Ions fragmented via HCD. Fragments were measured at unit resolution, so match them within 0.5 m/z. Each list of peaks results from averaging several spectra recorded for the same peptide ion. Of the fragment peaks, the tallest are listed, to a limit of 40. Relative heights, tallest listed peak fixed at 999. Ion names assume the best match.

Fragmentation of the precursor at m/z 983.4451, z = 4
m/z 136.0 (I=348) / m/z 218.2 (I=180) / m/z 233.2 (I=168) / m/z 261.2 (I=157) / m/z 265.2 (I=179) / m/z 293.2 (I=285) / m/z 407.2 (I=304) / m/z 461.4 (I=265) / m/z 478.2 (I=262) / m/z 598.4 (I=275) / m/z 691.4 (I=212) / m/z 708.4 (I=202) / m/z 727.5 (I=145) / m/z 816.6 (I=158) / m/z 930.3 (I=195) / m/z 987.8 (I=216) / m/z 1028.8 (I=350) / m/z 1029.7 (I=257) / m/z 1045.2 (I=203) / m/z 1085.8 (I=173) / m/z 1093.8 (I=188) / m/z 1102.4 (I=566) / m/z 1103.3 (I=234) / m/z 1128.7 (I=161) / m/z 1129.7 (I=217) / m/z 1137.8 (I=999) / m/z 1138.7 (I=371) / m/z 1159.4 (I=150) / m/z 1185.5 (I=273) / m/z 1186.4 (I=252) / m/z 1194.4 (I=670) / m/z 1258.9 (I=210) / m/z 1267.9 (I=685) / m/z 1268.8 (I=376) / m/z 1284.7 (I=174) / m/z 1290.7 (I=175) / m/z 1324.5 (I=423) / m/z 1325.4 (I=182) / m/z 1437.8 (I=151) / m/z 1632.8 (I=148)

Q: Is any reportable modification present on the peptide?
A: Yes, specifically oxidation on M8.

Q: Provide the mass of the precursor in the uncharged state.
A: M = (m/z − 1.00728) × 4 = 3929.751 Da.

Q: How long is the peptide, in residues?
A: 35 residues long.

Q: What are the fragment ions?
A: 218.2 y2 +AK, 461.4 y5 +GAD, 598.4 y6 +H, 727.5 y7 +E, 1028.8 y10 +STL, 1290.7 y12 +FD, 1437.8 y13 +F, 816.6 y15++ +GH, 930.3 y17++ +NI, 987.8 y18++ +D, 1045.2 y19++ +D, 1102.4 y20++ +N, 1137.8 y21++ +A, 1194.4 y22++ +L, 1267.9 y23++ +F, 1324.5 y24++ +L, 293.2 b2 +YE, 407.2 b3 +N, 708.4 b6 +MGL, 1185.5 b10, 1284.7 b11 +V, 1128.7 y21-H2O++, 1258.9 y23-H2O++, 265.2 a2, 691.4 b6-NH3 or y19-H2O+++, 136.0 immonium Y, 1029.7 y10 isotope, 1186.4 b10 isotope

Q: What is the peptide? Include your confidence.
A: YENMGLSM[Oxidation]QDVLFLANDDNIGHFFDSTLEHGADAK
ID confidence: 85%
Lower-ranked matches: YENM[Oxidation]GLSMQDVLFLANDDNIGHFFDSTLEHGADAK, 15%
The site of the modification is ambiguous.

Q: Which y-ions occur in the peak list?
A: y2, y5, y6, y7, y10, y12, y13, y15, y17, y18, y19, y20, y21, y22, y23 and y24.

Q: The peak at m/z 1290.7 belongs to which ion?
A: The identity of the m/z 1290.7 peak is y12: the last 12 residues (FDSTLEHGADAK), charge 1+.

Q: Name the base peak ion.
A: The annotation at m/z 1137.8 is y21++, which stands for the last 21 residues (ANDDNIGHFFDSTLEHGADAK), charge 2+.

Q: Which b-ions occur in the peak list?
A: b2, b3, b6, b10 and b11.